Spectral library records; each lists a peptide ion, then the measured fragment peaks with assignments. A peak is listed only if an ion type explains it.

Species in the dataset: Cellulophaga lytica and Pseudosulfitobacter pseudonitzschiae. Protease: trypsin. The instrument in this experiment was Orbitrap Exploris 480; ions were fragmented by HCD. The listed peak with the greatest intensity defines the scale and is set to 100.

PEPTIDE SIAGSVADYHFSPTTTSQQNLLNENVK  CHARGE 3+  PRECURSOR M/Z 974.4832
101.071	5	immonium Q
129.102	9	y1-H2O
147.113	10	y1
173.129	100	a2
201.124	44	b2
216.098	6	int(SQ)
272.160	11	b3
329.182	4	b4
360.225	9	y3
398.203	6	b5-H2O
472.242	5	y4-NH3
489.268	10	y4
497.274	5	b6-H2O
586.279	5	y5-NH3
591.318	4	y10-H2O^2
603.310	28	y5
716.395	29	y6
829.479	15	y7
843.935	6	y15^2
943.523	27	y8
1029.516	6	y18^2
1054.557	9	y9-NH3
1071.582	18	y9
1103.537	5	b21^2
1111.050	6	y19^2
1130.540	4	b11-H2O
1148.530	4	b11
1151.560	4	b22-NH3^2
1168.563	4	y20^2
1182.604	5	y10-NH3
1199.644	8	y10
1204.081	10	y21^2
1235.575	12	b12
1253.619	6	y22^2
1286.674	11	y11
1297.147	4	y23^2
1317.138	7	y24-NH3^2
1325.648	16	y24^2
1352.655	10	y25-NH3^2
1361.168	25	y25^2
1387.727	5	y12
1433.689	6	b14
1686.878	6	y15
Confidence: 99%

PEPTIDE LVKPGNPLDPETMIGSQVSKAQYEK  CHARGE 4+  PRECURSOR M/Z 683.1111
129.102	60	y1-H2O
147.113	13	y1
185.165	49	a2
199.108	12	int(PE-CO)
213.160	24	b2
227.103	23	int(PE)
269.125	16	int(PGN)
276.154	7	y2
326.171	24	int(PLD)
328.150	19	int(PET)
342.132	8	int(DPE)
345.204	7	b7-NH3^2
353.716	41	b7^2
397.221	7	int(KPGN)
439.218	12	y3
443.177	8	int(DPET)
459.191	14	int(PETM)
467.772	11	b9^2
479.259	8	int(PGNPL)
567.279	7	y4
572.273	8	int(PETMI)
592.347	9	b6-NH3
594.288	42	int(PGNPLD)
599.303	49	y16^3
599.636	64	y16^3 isotope
609.373	72	b6
612.814	34	y11^2
638.316	20	y5
669.358	38	y12^2
734.878	23	y13^2
766.406	7	y6
785.402	53	y14^2
840.916	7	y15-H2O^2
841.422	8	y15-H2O^2 isotope
849.922	17	y15^2
853.442	29	y7
889.443	15	y16-H2O^2
898.452	100	y16^2
934.536	37	b9
952.509	16	y8
955.964	49	y17^2
1080.563	7	y9
1167.611	9	y10
1224.621	43	y11
1337.698	15	y12
Confidence: 99%

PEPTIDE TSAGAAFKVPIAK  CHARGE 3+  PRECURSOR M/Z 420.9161
120.081	20	immonium F
129.102	100	y1-H2O
130.086	37	y1-NH3
147.113	65	y1
161.092	63	a2
171.077	15	b2-H2O
189.087	29	b2
200.102	22	int(AGA)
216.098	17	int(SAG)
218.150	44	y2
401.767	11	y7^2
418.246	27	int(AAFK)
428.288	78	y4
501.315	44	y10^2
527.361	25	y5
536.829	58	y11^2
580.345	41	y12^2
655.449	27	y6
802.516	26	y7
873.541	28	y8
Confidence: 99%

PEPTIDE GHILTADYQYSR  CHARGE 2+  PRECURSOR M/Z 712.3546
110.071	4	immonium H
136.076	2	immonium Y
167.093	13	a2
175.119	4	y1
195.088	100	b2
223.156	2	int(HI-CO)
251.150	2	int(HI)
262.153	2	y2
280.178	4	a3
290.160	3	b3-H2O
308.172	55	b3
393.261	2	a4
408.190	1	y3-NH3
421.256	9	b4
425.215	2	y3
504.292	5	b5-H2O
522.309	3	b5
553.272	2	y4
575.330	1	b6-H2O
683.845	2	y11^2
703.345	2	precursor-H2O^2
703.843	4	precursor-NH3^2
708.372	2	b7
716.336	20	y5
831.363	8	y6
902.402	18	y7
985.437	2	y8-H2O
1003.448	42	y8
1098.519	3	y9-H2O
1116.533	54	y9
1211.602	1	y10-H2O
1212.587	1	y10-NH3
1229.618	34	y10
Confidence: 99%

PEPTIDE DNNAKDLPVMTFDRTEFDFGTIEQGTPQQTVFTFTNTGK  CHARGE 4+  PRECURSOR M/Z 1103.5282
120.081	13	immonium F
204.135	10	y2
226.119	27	int(PQ)
305.184	11	y3
354.178	28	int(PQQ)
415.157	13	b4
419.224	16	y4
455.224	13	int(TPQQ)
520.272	24	y5
658.280	13	b6
667.345	25	y6
725.873	11	y13-H2O^2
726.363	25	y13-NH3^2
734.876	100	y13^2
768.389	37	y7
771.365	22	b7
785.397	11	y14^2
915.460	69	y8
924.434	17	b16^2
948.112	12	b25^3
948.444	24	b25^3 isotope
1014.519	23	y9
1055.489	38	b18^2
1099.527	19	b29^3
1115.565	35	y10
1129.032	40	b19^2
1157.531	21	b20^2
1199.043	35	b21-H2O^2
1208.051	33	b21^2
1243.620	25	y11
1255.593	13	b22-H2O^2
1256.075	12	b22-NH3^2
1264.592	23	b22^2
1329.629	42	b12-NH3
1393.160	22	b24^2
1463.188	11	b26-H2O^2
1463.689	26	b26-NH3^2
1468.744	65	y13
1472.196	38	b26^2
Confidence: 99%